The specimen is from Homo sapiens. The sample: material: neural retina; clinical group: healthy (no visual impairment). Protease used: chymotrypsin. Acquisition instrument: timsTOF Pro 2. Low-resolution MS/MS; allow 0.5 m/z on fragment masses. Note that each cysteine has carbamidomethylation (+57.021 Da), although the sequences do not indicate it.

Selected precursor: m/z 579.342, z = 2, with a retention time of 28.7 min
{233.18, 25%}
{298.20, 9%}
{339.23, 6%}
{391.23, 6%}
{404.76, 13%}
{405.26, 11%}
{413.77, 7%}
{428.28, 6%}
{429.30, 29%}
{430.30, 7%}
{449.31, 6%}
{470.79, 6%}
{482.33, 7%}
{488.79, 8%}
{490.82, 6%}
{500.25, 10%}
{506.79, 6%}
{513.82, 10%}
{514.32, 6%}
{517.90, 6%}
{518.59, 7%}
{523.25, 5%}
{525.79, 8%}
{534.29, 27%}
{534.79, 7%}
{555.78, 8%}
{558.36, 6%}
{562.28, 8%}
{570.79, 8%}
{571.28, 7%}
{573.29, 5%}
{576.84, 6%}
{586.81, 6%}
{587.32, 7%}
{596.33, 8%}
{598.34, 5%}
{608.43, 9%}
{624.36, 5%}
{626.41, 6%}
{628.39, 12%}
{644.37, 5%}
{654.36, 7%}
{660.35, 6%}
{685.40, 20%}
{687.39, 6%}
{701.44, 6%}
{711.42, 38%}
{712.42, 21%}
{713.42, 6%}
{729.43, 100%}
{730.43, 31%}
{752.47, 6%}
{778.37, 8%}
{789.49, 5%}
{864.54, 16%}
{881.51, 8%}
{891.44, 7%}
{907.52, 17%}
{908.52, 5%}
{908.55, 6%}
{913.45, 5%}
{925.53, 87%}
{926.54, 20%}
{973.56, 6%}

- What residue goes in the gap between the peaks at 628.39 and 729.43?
  The interval measures 101.04 and matches threonine (T), residue mass 101.05.

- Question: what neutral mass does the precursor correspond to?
  Evaluating 2 × (m/z − 1.00728) gives 1156.669 Da.

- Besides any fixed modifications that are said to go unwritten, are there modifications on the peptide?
  No reportable modification.

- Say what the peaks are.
  233.18 -> y2+, 429.30 -> y4+, 730.43 -> y7+, 973.56 -> y9+, 428.28 -> b4+, 628.39 -> b6+, 729.43 -> b7+, 925.53 -> b9+, 513.82 -> b10++, 711.42 -> b7-H2O+, 907.52 -> b9-H2O+, 701.44 -> a7+, 430.30 -> y4+ 13C, 926.54 -> b9+ 13C

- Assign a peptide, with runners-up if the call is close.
  AIDKSLTPVTL (prob. 99%)